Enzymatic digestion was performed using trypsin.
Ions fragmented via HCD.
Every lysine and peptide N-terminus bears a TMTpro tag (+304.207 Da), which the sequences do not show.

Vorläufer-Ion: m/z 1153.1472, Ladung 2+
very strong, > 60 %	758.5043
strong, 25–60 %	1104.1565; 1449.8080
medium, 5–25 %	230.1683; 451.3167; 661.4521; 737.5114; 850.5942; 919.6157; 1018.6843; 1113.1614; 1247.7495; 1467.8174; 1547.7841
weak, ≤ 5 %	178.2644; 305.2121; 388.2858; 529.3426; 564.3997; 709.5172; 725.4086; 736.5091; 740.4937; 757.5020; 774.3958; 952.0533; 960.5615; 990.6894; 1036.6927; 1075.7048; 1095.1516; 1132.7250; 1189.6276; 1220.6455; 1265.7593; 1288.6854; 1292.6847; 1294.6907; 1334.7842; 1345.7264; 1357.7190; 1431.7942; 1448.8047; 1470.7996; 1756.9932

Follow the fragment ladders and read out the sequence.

In neutral form, the 2+ precursor at m/z 1153.1472 has a mass of 2304.280 Da.

Start at 19.018 (water plus a proton) and follow the y series from the C-terminus:
y1 451.3167: +432.2989 = K(+304.21)
y2 564.3997: +113.0830 = L/I
y3 661.4521: +97.0524 = P
y4 758.5043: +97.0522 = P
y6 960.5615: +202.0572 = possibly D + S (order not shown)
y(n) 1189.6276: +229.0661 = possibly D + N (order not shown)
y(n) 1288.6854: +99.0578 = V
Step from the last y ion to MH+: 1016.60 = an unread stretch

b ladder, starting at 1.007 for a proton, read from the N-terminus:
b1 737.5114: +736.5041 = K(+304.21) with the terminal +304.21
b2 850.5942: +113.0828 = L/I
b(n) 1345.7264: +495.1322 = an unread stretch
b(n) 1547.7841: +202.0577 = possibly A + M, or C + V, or D + S (order not shown)

Between the cleavages of b 850.5942 and y 1288.6854, by the precursor mass: 167.01 = S(+79.97)

Sequence with mass gaps: KLS[Phospho]V<gap 229.0661><gap 202.0577>PPLK. Read L as L or I.

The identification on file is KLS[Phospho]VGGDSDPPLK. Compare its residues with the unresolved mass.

229.0661 = GGD (calculated 229.070)
202.0577 = SD (calculated 202.059)
Peptide mass: 2304.291 Da (calculated).

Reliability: 99%
Identified fragments: cleaved tag at 305.2121 | y1 at 451.3167 | y2 at 564.3997 | y3 at 661.4521 | a1 at 709.5172 | b9-H3PO4++ at 725.4086 | b1 at 737.5114 | y4-H2O at 740.4937 | y4 at 758.5043 | b9++ at 774.3958 | b2 at 850.5942 | b3-H3PO4 at 919.6157 | y6 at 960.5615 | b4-H3PO4 at 1018.6843 | b5-H3PO4 at 1075.7048 | p-H3PO4++ at 1104.1565 | b6-H3PO4 at 1132.7250 | y9 at 1189.6276 | b7-H3PO4 at 1247.7495 | y10 at 1288.6854 | b8-H3PO4 at 1334.7842 | b7 at 1345.7264 | y11-H3PO4 at 1357.7190 | b9-H3PO4 at 1449.8080 | y12-H3PO4 at 1470.7996 | b9 at 1547.7841 | b12-H3PO4 at 1756.9932